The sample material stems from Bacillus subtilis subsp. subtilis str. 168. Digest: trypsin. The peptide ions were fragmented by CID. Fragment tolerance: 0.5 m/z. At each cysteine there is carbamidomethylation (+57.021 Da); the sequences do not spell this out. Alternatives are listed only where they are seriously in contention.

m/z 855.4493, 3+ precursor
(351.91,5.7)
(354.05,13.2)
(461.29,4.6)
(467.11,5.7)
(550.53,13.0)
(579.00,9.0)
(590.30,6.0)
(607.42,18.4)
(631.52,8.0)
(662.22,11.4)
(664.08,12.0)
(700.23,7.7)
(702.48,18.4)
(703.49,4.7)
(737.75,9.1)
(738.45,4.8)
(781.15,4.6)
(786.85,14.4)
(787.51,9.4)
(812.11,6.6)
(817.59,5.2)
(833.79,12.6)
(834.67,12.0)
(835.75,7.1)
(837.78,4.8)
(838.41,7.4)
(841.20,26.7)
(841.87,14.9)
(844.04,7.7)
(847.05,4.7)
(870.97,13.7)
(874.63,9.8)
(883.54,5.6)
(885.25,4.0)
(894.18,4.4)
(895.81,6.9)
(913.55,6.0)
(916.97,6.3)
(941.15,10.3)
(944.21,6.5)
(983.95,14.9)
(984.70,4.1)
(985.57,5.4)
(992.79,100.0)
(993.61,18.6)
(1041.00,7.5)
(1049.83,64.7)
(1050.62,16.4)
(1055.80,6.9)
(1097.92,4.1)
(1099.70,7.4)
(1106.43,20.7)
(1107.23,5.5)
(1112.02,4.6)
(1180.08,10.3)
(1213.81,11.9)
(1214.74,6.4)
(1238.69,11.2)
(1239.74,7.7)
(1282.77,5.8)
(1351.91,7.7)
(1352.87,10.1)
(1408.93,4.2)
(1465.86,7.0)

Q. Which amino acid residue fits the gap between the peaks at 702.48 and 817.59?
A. The residue mass of aspartate (D) is 115.03, which matches the gap of 115.11.

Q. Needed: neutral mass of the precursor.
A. The m/z less the proton mass (1.00728), all multiplied by 3, is 2563.326 Da.

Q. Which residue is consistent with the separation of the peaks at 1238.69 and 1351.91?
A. The spacing comes out at 113.22. That corresponds to leucine or isoleucine (L/I), residue mass 113.08.

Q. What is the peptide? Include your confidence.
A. [+43.0058]-YFINPTGRFVIGGPQGDAGLTGRK
Estimated probability: 85%
Not ruled out: none of these (prob. 15%)

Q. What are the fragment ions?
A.
y4 461.29
y6 631.52
y7 702.48
y7^2 351.91
y8 817.59
y11 1099.70
y11^2 550.53
y12^2 579.00
y13 1213.81
y13^2 607.42
y14^2 664.08
y19^2 944.21
y20^2 992.79
y20^3 662.22
y21^2 1049.83
y22^2 1106.43
y23^2 1180.08
b2 354.05
b10 1238.69
b11 1351.91
b13 1465.86
y10-NH3 985.57
y16^2 or y23^3 786.85
y9 or b16^2 874.63
y7 13C 703.49
y13 13C 1214.74
b10 13C 1239.74